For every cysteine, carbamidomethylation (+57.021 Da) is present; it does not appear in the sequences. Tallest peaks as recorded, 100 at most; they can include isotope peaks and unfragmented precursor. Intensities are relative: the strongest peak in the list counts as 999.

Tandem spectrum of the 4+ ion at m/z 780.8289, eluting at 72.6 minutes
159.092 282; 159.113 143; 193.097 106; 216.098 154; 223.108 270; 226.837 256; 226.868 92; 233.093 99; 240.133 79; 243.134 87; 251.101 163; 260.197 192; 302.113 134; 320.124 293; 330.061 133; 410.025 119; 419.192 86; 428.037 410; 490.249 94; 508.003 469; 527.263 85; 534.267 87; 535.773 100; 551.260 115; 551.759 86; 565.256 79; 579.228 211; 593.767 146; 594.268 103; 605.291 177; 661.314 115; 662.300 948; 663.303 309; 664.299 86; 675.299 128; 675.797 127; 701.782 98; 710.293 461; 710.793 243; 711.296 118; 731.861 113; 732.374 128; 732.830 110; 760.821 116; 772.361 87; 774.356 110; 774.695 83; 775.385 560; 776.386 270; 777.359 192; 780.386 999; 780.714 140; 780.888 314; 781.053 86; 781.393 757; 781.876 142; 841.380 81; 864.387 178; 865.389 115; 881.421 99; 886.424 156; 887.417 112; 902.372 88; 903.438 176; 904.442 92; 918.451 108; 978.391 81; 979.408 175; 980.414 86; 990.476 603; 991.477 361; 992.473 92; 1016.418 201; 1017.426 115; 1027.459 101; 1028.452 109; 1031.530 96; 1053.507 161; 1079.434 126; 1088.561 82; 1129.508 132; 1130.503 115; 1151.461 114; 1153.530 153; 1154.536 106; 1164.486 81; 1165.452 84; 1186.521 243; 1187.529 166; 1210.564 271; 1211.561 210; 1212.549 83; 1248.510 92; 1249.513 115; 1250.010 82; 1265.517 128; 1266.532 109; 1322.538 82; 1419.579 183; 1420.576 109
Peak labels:
ion	m/z
imm W	159.092
a2	223.108
b2-H2O	233.093
b2	251.101
b3-H2O	320.124
b4-H2O	419.192
y4	534.267
y14-NH3 2+	701.782
y14 2+	710.293
y14 2+ iso1	710.793
y14 2+ iso2	711.296
y15 2+	760.821
y7	777.359
y8	864.387
y8 iso1	865.389
y9	979.408
y9 iso1	980.414
y11	1151.461
y23 2+	1249.513
y23 2+ iso1	1250.010
y12	1265.517
y13	1322.538
y14	1419.579
y14 iso1	1420.576
Candidate sequences:
- YSSVWFDSNDHYVTPGNGDDSGDASYHK | 90%
Precursor mass error: +1.9 ppm
Protein: Pyrroloquinoline quinone transporter (pqqU, P76115)
Protein positions: 419-446
Protein's organism: Escherichia coli
Stretches of unproven order: Y1-S2, S3-W5, F6-V13, G18-D19, G22-A24, S25-K28

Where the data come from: The sample was taken from Escherichia coli. The digest was prepared with trypsin. Fragmentation mode: HCD.